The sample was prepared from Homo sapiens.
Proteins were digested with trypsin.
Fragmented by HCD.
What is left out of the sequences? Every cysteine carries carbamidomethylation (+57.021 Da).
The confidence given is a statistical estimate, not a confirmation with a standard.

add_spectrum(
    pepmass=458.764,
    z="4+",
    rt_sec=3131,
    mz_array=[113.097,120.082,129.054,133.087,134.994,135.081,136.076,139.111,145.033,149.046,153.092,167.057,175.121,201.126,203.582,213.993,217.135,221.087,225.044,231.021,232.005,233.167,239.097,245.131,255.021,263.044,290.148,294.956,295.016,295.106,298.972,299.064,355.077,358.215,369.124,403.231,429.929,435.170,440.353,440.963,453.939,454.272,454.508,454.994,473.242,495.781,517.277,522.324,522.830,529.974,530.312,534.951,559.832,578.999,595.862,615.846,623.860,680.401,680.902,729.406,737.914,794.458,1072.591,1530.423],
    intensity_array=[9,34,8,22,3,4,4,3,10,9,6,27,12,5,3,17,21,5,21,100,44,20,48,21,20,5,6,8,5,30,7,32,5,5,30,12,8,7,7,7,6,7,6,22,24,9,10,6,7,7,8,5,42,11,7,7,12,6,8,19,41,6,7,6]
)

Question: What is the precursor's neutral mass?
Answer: In daltons, 1831.027, from (m/z − 1.00728) × 4.

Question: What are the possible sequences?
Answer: PFLDIQKRFGLNIDR
Posterior probability: 99%

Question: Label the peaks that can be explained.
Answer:
559.832: y9++
737.914: y12++
120.082: F immonium
473.242: b4
217.135: a2
245.131: b2
729.406: y12-NH3++
175.121: y1
403.231: y3
623.860: y10++
578.999: y14+++
517.277: y4
495.781: y8++
680.902: y11++ isotope
530.312: y13+++ isotope
529.974: y13+++
454.272: y11+++ isotope
794.458: y13++
453.939: y11+++
454.508: precursor-NH3++++
680.401: y11++
290.148: y2
358.215: b3

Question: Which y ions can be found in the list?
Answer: y1, y2, y3, y4, y8, y9, y10, y11, y12, y13 and y14.